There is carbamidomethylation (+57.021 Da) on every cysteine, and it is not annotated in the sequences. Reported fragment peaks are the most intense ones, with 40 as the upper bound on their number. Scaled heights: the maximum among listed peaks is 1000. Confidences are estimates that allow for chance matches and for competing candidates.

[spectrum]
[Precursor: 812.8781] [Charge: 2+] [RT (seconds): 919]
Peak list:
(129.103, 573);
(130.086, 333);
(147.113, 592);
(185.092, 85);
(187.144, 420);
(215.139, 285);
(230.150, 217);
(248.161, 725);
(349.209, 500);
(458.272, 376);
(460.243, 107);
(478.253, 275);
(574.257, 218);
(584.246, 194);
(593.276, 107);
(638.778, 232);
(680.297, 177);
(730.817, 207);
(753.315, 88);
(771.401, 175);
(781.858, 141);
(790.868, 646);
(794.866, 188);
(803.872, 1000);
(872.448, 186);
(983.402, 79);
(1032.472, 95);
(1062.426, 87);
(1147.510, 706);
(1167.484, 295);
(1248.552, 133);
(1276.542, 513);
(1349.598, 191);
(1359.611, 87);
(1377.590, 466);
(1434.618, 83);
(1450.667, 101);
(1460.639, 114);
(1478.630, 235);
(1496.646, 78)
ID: TLSRPSETCN(deam)ETTK, 99%
Formula: C64H109N19O28S | Mass error: +0.4 ppm | Intensity explained: 88% | Bond coverage: 10 of 13 | Species: Homo sapiens
Peaks accounted for: {"803.872": "p-H2O++", "248.161": "y2+", "1147.510": "b10+", "147.113": "y1+", "129.103": "y1-H2O+", "1276.542": "b11+", "349.209": "y3+", "1377.590": "b12+", "187.144": "a2+", "458.272": "b4+", "130.086": "y1-NH3+", "1167.484": "y10+", "215.139": "b2+", "478.253": "y4+", "1478.630": "b13+", "638.778": "b11++", "574.257": "b10++", "230.150": "y2-H2O+", "730.817": "b13-H2O++", "584.246": "y10++", "1349.598": "a12+", "872.448": "b8+", "680.297": "b12-H2O++", "771.401": "b7+", "1248.552": "a11+", "1460.639": "b13-H2O+", "593.276": "y5+", "460.243": "y4-H2O+", "1032.472": "b9+", "753.315": "y6+", "185.092": "internal PS", "983.402": "y8+"}

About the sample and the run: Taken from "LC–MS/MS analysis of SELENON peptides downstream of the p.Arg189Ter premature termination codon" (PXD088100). Sample origin: Homo sapiens. Sample conditions: strain: HEK293; material: cultured cells; genotype: expressing wild-type SELENON (FLAG-tagged); treatment: sodium selenite; dose: 1 µM; extract: FLAG immunoprecipitation, gel-separated. Peptides were generated by digestion with trypsin. Data were collected with HCD fragmentation on Q Exactive.